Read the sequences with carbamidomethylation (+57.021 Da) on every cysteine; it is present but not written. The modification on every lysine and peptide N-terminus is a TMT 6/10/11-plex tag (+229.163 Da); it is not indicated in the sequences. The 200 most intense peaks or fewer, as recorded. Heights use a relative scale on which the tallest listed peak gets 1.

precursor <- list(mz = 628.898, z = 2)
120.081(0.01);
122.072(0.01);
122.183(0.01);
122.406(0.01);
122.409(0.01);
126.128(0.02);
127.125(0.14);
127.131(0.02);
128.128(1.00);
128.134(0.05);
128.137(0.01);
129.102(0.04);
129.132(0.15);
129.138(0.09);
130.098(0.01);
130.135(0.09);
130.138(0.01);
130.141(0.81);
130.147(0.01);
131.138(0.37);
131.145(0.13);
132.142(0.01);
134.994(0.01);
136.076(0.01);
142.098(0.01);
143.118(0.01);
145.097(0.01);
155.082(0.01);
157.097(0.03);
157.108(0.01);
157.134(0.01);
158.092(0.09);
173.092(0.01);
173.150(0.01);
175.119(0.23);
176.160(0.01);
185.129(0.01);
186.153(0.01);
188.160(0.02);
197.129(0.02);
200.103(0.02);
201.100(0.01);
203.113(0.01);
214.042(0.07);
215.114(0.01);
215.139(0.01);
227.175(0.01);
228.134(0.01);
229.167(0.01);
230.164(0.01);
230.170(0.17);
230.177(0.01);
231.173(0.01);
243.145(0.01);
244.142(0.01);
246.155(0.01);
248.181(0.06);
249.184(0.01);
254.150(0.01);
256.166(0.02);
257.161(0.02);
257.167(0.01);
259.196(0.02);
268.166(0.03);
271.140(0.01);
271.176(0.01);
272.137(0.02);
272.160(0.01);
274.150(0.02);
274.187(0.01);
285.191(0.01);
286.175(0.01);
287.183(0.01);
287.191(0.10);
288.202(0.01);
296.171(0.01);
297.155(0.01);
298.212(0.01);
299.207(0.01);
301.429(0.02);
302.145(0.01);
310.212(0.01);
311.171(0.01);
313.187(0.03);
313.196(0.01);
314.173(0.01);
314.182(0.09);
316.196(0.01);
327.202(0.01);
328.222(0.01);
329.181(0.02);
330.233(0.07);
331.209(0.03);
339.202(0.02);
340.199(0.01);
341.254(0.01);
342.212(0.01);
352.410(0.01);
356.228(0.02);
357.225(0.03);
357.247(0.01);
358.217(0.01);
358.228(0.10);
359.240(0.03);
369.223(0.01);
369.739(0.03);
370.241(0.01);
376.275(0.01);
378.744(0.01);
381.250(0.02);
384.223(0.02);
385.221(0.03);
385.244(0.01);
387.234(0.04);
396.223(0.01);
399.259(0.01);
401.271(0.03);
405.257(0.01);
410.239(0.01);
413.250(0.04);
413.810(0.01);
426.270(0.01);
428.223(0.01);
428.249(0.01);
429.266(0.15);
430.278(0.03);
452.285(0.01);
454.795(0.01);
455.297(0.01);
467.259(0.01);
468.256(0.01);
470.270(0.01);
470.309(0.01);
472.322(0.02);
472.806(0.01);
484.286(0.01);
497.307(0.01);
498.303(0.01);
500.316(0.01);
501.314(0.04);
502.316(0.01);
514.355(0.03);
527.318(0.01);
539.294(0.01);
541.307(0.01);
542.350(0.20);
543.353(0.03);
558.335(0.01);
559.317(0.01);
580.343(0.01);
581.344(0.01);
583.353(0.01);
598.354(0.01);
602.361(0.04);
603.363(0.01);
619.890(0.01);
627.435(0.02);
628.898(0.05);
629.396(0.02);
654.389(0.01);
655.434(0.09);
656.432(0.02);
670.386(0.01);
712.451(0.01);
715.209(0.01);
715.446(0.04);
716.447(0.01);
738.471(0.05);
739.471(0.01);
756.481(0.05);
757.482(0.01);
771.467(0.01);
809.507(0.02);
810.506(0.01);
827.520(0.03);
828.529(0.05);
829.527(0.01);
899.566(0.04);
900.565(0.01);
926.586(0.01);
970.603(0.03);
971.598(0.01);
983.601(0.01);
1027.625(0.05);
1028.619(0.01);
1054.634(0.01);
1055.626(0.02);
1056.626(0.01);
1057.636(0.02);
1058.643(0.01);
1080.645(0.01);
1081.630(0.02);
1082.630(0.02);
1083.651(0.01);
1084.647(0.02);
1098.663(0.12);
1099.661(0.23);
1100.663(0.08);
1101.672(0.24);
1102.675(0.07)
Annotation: 126.128: tag reporter, 127.125: tag reporter, 127.131: tag reporter, 128.128: tag reporter, 128.134: tag reporter, 128.137: tag reporter, 129.102: VG-CO internal, 129.132: tag reporter, 129.138: tag reporter, 130.135: tag reporter, 130.138: tag reporter, 130.141: tag reporter, 130.147: tag reporter, 131.138: tag reporter, 131.145: tag reporter, 132.142: tag reporter isotope, 145.097: TA-CO internal, 155.082: TA-H2O internal, 157.097: VG internal, 157.108: y(1)-H2O, 157.134: AL-CO internal, 158.092: y(1)-NH3, 173.092: TA internal, 175.119: y(1), 185.129: AL internal, 197.129: IT-H2O internal, 215.139: IT internal, 227.175: LI internal, 228.134: AVG internal, 230.170: whole tag, 231.173: whole tag isotope, 254.150: TAV-H2O internal, 256.166: AAL internal, 257.161: y(2)-NH3, 257.167: AAL internal isotope, 259.196: a(1), 268.166: ITA-H2O internal, 272.160: TAV internal, 274.187: y(2), 286.175: ITA internal, 287.191: b(1), 298.212: ALI internal, 310.212: LIT-H2O internal, 313.196: y(3)-H2O, 314.182: y(3)-NH3, 327.202: AVGV internal, 328.222: LIT internal, 329.181: TAVG internal, 330.233: a(2), 331.209: y(3), 358.228: b(2), 385.244: ITAV internal, 399.259: ALIT internal, 401.271: a(3), 413.250: y(4)-NH3, 429.266: b(3), 430.278: y(4), 484.286: y(5)-NH3, 501.314: y(5), 502.316: y(5) isotope, 514.355: a(4), 542.350: b(4), 543.353: b(4) isotope, 602.361: y(6), 603.363: y(6) isotope, 619.890: p-H2O++, 627.435: a(5), 628.898: p++, 629.396: p++ isotope, 655.434: b(5), 656.432: b(5) isotope, 715.446: y(7), 716.447: y(7) isotope, 738.471: b(6)-H2O, 739.471: b(6)-H2O isotope, 756.481: b(6), 757.482: b(6) isotope, 809.507: b(7)-H2O, 810.506: b(7)-H2O isotope, 827.520: b(7), 828.529: y(8), 829.527: y(8) isotope, 899.566: y(9), 900.565: y(9) isotope, 926.586: b(8), 970.603: y(10), 971.598: y(10) isotope, 983.601: b(9)
Call: GAALITAVGVR
Est. probability: 99%
Modifications: only the fixed ones
Calculated mass: 1255.7815 Da
Share of listed intensity explained: 73%
Cleavages seen: 10 of 10
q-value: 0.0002
Organism: Mus musculus

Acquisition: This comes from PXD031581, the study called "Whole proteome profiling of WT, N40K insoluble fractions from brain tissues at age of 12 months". The biological material was derived from Mus musculus. Protease used: trypsin. These are HCD spectra acquired on Q Exactive HF.